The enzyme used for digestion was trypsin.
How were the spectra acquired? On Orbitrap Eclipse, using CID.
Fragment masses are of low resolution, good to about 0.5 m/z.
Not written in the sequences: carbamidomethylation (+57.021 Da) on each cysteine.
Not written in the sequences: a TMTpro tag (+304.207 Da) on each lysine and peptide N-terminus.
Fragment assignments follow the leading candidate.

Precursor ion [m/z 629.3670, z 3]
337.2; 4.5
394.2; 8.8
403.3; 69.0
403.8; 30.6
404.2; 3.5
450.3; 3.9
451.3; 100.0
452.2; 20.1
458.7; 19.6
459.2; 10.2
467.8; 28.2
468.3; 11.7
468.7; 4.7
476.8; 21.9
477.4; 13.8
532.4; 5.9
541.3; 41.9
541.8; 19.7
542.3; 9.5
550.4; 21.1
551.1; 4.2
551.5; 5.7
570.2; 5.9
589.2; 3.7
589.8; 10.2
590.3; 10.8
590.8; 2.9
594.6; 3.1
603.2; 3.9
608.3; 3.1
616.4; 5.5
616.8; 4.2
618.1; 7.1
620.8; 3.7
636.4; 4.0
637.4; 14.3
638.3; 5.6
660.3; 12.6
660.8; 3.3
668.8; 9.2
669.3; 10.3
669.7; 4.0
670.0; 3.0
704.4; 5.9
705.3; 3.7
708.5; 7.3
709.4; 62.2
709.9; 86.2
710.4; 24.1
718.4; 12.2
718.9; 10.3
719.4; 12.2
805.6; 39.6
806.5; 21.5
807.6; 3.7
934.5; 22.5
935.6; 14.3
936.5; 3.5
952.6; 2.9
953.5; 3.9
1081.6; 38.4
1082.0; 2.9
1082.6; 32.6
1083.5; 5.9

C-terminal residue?
The residue is lysine (K).

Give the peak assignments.
451.3: y1; 550.4: y2; 637.4: y3; 708.5: y4; 805.6: y5; 952.6: y6; 476.8: y6^2; 704.4: b4; 934.5: b6; 590.3: b8^2; 669.3: b10^2; 718.4: b11^2; 458.7: b6-H2O^2; 616.4: b9-H2O^2; 709.4: b11-H2O^2; 403.3: y5^2 or b5^2; 467.8: b6^2 or y6-H2O^2; 541.3: y7^2 or b7^2; 1081.6: y7 or b7; 452.2: y1+i; 638.3: y3+i; 806.5: y5+i; 935.6: b6+i

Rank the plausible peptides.
SALQTEFPASVK
P(correct): 99%
Alternative assignments: none found

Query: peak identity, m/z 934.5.
The ion b6 gives the peak at m/z 934.5; it corresponds to the first 6 residues (SALQTE), charge 1+.

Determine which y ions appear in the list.
y1, y2, y3, y4, y5 and y6.